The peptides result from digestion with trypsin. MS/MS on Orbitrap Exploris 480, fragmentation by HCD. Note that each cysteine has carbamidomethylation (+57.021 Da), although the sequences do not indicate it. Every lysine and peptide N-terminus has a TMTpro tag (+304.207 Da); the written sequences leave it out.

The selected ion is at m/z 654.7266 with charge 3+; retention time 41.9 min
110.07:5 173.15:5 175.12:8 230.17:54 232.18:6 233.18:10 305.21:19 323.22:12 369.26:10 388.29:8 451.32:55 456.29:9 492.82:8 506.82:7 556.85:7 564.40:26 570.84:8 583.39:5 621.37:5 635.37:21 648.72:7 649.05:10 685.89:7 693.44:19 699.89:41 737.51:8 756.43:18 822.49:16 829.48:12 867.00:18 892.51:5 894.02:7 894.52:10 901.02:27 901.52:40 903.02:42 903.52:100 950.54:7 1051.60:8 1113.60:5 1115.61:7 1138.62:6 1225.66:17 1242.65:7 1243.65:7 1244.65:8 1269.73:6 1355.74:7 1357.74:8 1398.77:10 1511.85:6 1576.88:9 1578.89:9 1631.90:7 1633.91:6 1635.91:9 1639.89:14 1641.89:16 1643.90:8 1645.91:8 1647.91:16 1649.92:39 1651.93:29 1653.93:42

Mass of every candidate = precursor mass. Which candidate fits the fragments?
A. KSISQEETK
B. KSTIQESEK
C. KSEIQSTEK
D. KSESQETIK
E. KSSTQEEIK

Choice E (KSSTQEEIK).

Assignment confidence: 0.99
Peak identities:
m/z 451.32: y1
m/z 699.89: b7²⁺
m/z 564.40: y2
m/z 635.37: b6²⁺
m/z 305.21: intact tag
m/z 693.44: y3
m/z 756.43: b8²⁺
m/z 1225.66: y8
m/z 822.49: y4
m/z 369.26: b1²⁺
m/z 649.05: parent-NH3³⁺
m/z 1398.77: b7
m/z 456.29: b3²⁺
m/z 1051.60: y6
m/z 570.84: b5²⁺
m/z 737.51: b1
m/z 506.82: b4²⁺
m/z 950.54: y5
m/z 648.72: parent-H2O³⁺
m/z 1138.62: y7
m/z 1269.73: b6
m/z 1511.85: b8